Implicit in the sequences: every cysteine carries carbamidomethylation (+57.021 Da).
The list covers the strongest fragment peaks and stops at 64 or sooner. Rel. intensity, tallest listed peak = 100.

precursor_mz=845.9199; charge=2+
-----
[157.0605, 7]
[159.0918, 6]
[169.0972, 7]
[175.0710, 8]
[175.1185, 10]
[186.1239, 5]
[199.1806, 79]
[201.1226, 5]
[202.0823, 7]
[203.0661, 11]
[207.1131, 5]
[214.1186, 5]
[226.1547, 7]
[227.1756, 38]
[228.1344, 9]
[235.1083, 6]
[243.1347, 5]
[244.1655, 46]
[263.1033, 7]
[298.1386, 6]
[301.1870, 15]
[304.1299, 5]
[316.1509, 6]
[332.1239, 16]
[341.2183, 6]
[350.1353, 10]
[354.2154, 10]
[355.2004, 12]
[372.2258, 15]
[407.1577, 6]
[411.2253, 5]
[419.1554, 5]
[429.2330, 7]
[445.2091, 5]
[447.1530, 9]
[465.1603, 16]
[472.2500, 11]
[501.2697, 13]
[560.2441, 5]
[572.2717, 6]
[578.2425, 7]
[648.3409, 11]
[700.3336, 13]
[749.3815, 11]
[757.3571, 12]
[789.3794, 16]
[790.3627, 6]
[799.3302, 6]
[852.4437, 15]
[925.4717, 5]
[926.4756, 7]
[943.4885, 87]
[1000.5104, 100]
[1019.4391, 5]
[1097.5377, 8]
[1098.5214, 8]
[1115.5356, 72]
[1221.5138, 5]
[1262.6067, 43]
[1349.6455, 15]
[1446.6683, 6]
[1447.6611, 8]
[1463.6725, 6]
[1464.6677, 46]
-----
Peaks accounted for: y9 at 1000.5104 | y8 at 943.4885 | a2 at 199.1806 | y10 at 1115.5356 | y13 at 1464.6677 | y2 at 244.1655 | y11 at 1262.6067 | b2 at 227.1756 | int. N[Deamidated]SFD at 465.1603 | int. N[Deamidated]SF-H2O at 332.1239 | y14²⁺ at 789.3794 | y12 at 1349.6455 | y3 at 372.2258 | y4 at 501.2697 | int. PPTFEQ at 700.3336 | y3-NH3 at 355.2004 | y5 at 648.3409 | y6 at 749.3815 | y8²⁺ at 472.2500 | int. N[Deamidated]S at 203.0661 | y3-H2O at 354.2154 | int. N[Deamidated]SF at 350.1353 | b13 at 1447.6611 | y10-H2O at 1097.5377 | int. N[Deamidated]S-CO at 175.0710 | y10-NH3 at 1098.5214 | int. FD at 263.1033 | y8-NH3 at 926.4756 | y2-H2O at 226.1547 | b4 at 429.2330 | int. LN[Deamidated]S at 316.1509 | y13-H2O at 1446.6683 | int. SFDG at 407.1577 | int. LN[Deamidated]S-H2O at 298.1386 | int. PPTFE at 572.2717 | int. SF at 235.1083 | b4-H2O at 411.2253 | y8-H2O at 925.4717 | int. SF-CO at 207.1131
Candidate: LLN[Deamidated]SFDGPPTFEQPK
ID confidence: 98%
Lower-ranked matches: n/a
Modifications: deamidation on N3
Elemental formula: C78H115N17O25
Calculated monoisotopic mass: 1689.8250 Da
Precursor error: +0.1 ppm
Intensity explained: 82%
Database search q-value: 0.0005
Order taken from the database: P14-K15

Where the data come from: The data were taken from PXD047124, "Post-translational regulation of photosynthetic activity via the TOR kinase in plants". The biological source of the sample is Nicotiana benthamiana. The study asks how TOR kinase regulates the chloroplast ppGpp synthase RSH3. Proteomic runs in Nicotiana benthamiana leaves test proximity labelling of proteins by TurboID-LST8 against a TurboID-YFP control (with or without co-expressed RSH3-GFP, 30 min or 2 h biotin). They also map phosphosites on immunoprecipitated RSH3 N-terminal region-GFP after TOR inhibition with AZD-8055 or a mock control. Conditions of this sample: material: leaf; treatment: biotin labelling; time: 30 min; extract: streptavidin enrichment of biotinylated proteins. Proteins were cut into peptides with trypsin. The instrument was Q Exactive, and the fragmentation method was HCD.